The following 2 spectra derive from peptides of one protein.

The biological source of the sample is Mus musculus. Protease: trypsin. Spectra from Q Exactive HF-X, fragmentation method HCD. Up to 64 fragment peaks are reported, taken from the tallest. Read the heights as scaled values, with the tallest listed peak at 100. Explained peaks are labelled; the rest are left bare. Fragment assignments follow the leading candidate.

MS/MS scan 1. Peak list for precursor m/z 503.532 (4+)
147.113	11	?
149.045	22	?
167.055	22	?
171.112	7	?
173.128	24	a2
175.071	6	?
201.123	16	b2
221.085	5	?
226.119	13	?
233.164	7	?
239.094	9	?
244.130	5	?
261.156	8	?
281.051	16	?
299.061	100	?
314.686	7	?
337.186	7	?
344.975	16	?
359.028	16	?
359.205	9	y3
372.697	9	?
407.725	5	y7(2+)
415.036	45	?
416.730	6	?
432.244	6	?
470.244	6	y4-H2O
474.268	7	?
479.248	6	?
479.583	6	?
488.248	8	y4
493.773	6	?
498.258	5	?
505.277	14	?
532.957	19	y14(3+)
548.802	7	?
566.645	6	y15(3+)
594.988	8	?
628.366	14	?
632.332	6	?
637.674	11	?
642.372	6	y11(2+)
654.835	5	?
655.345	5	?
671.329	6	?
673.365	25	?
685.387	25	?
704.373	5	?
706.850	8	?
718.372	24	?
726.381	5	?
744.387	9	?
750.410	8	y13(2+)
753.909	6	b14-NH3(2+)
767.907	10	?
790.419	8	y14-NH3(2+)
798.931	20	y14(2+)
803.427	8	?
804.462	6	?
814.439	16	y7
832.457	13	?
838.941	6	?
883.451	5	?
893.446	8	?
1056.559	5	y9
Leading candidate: LSLTPTDVKELPTKEPSR
Estimated probability: 99%

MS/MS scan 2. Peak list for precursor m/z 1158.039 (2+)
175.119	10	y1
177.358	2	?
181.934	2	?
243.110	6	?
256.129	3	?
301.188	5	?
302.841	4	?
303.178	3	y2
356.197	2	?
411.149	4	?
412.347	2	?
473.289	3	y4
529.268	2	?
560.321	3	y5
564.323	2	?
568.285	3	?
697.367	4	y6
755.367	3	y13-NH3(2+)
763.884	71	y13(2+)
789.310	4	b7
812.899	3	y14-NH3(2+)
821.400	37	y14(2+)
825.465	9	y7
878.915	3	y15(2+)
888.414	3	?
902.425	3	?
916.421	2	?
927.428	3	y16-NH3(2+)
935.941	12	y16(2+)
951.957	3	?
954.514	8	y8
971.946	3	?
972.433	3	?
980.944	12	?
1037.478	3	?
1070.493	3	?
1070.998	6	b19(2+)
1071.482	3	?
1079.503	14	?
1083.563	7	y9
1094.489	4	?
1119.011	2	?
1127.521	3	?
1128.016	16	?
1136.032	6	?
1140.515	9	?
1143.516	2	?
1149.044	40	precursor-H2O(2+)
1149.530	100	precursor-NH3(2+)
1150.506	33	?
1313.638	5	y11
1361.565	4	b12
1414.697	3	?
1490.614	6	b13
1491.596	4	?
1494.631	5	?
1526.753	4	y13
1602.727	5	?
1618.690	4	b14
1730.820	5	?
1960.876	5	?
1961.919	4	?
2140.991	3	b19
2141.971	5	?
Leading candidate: IAMENDDGRTEEEKHSAVQR
Estimated probability: 99%

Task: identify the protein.
Ataxin-2-like protein (Atxn2l, Q7TQH0).

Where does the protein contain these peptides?
IAMENDDGRTEEEKHSAVQR (311-330), LSLTPTDVKELPTKEPSR (502-519).

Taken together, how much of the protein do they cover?
38 of the 1049 residues, or 4%.